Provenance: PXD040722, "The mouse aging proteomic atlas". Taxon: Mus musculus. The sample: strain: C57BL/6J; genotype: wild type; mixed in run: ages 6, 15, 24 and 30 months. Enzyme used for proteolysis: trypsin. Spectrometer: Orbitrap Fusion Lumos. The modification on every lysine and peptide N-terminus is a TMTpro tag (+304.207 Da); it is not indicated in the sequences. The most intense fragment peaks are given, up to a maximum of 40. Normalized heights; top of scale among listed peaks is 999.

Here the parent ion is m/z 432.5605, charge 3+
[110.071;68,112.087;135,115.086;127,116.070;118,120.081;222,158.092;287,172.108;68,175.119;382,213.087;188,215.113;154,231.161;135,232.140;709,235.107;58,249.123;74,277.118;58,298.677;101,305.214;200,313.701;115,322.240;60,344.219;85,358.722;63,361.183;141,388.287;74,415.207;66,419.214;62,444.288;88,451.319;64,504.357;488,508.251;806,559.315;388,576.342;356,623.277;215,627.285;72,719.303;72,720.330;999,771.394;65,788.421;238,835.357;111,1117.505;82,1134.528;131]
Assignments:
175.119: y(1)+
232.140: y(2)+
361.183: y(3)+
508.251: y(4)+
623.277: y(5)+
720.330: y(6)+
835.357: y(7)+
231.161: b(1)++
576.342: b(2)+
788.421: b(4)+
158.092: y(1)-NH3+
215.113: y(2)-NH3+
559.315: b(2)-NH3+
771.394: b(4)-NH3+
213.087: internal DP
249.123: internal FE-CO
277.118: internal FE
112.087: immonium R-NH3
120.081: immonium F
305.214: intact tag
Plausible peptides:
#1 RDPDFEGR, 0.99
Chemical formula: C49[13C]7H87N15[15N]2O18
Calculated mass: 1294.6591 Da
Precursor mass error: +0.5 ppm
Intensity explained: 74%
Cleavages seen: 7 of 7
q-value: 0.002